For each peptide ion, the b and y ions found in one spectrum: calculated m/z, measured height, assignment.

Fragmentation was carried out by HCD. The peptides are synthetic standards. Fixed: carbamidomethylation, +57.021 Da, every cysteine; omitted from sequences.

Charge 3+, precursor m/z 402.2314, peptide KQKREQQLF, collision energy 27
166.086 73 y1+,
257.161 1 b2+,
279.170 6 y2+,
399.733 14 b6++,
463.762 92 b7++,
520.304 100 b8++,
926.517 2 b7+

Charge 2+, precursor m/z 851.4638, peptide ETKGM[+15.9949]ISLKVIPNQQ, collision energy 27
147.076 4 y1+,
275.135 10 y2+,
359.193 1 b3+,
389.178 4 y3+,
416.214 1 b4+,
486.231 100 y4+,
563.249 4 b5+,
599.315 12 y5+,
676.333 6 b6+,
714.400 1 b13++,
736.419 10 y13++,
763.365 1 b7+,
778.429 10 b14++,
786.943 6 y14++,
826.478 6 y7+,
876.450 3 b8+,
939.562 3 y8+,
1004.544 3 b9+,
1026.594 8 y9+,
1103.613 8 b10+,
1139.678 4 y10+,
1216.697 46 b11+,
1343.735 6 y12+,
1427.793 4 b13+

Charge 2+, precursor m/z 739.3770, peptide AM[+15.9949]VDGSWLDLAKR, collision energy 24
175.119 32 y1+,
219.080 100 b2+,
303.214 8 y2+,
318.148 20 b3+,
374.251 16 y3+,
433.175 36 b4+,
487.335 29 y4+,
523.293 21 y9++,
577.229 12 b6+,
580.807 12 y10++,
602.362 30 y5+,
630.341 49 y11++,
703.858 16 y12++,
715.446 29 y6+,
876.392 8 b8+,
901.525 36 y7+,
988.557 19 y8+,
991.419 17 b9+,
1045.579 63 y9+,
1160.606 61 y10+,
1175.540 7 b11+,
1259.674 77 y11+

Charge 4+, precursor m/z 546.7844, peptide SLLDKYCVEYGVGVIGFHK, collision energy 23
201.123 23 b2+,
314.207 1 b3+,
379.221 3 y7++,
457.266 3 y9++,
488.262 4 y4+,
538.798 6 y10++,
585.968 3 y15+++,
601.346 6 y5+,
603.319 4 y11++,
624.310 17 y16+++,
652.854 3 y12++,
662.005 100 y17+++,
757.436 8 y7+,
814.401 3 y14++,
913.525 1 y9+

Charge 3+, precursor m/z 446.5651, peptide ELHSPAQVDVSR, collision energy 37
175.119 30 y1+,
262.151 25 y2+,
282.642 4 b5++,
318.161 2 b6++,
361.219 75 y3+,
380.193 29 b3+,
467.225 33 b4+,
476.246 100 y4+,
564.278 4 b5+,
575.315 49 y5+,
635.315 17 b6+,
703.373 6 y6+,
763.373 5 b7+

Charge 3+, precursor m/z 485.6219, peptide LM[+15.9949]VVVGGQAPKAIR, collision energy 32
175.119 12 y1+,
261.127 57 b2+,
288.203 3 y2+,
292.698 12 y5++,
328.216 5 y6++,
359.240 7 y3+,
360.195 20 b3+,
392.245 2 y7++,
420.756 15 y8++,
449.267 73 y9++,
459.264 4 b4+,
487.335 5 y4+,
498.801 100 y10++,
548.335 42 y11++,
558.332 1 b5+,
584.388 60 y5+,
597.870 23 y12++,
655.425 25 y6+,
671.387 3 y13++,
783.484 5 y7+,
840.505 11 y8+,
897.526 58 y9+,
996.595 34 y10+,
1095.663 4 y11+

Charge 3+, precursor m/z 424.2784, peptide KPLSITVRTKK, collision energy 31
147.113 12 y1+,
226.155 4 b2+,
366.740 2 y6++,
423.282 4 y7++,
466.798 16 y8++,
498.814 7 b9++,
523.340 22 y9++,
532.357 3 y4+,
539.355 2 b5+,
562.861 25 b10++,
571.866 100 y10++,
631.425 6 y5+,
732.473 16 y6+,
845.557 8 y7+,
932.589 35 y8+,
996.620 6 b9+,
1045.673 5 y9+

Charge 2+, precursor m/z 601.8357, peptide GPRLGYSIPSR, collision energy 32
175.119 100 y1+,
311.183 50 b3+,
359.204 50 y3+,
559.320 25 y5+,
731.383 25 b7+,
779.405 100 y7+,
844.468 100 b8+,
892.489 100 y8+,
1028.552 25 b10+

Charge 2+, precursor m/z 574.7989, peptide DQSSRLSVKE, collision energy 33
148.060 31 y1+,
244.093 44 b2+,
276.155 82 y2+,
331.125 4 b3+,
344.175 2 b6++,
375.224 7 y3+,
387.691 4 b7++,
453.256 7 y8++,
462.256 5 y4+,
501.272 5 b9++,
517.285 26 y9++,
574.258 12 b5+,
687.342 8 b6+,
731.441 3 y6+,
774.374 35 b7+,
818.473 10 y7+,
873.442 100 b8+,
905.505 42 y8+,
1001.537 9 b9+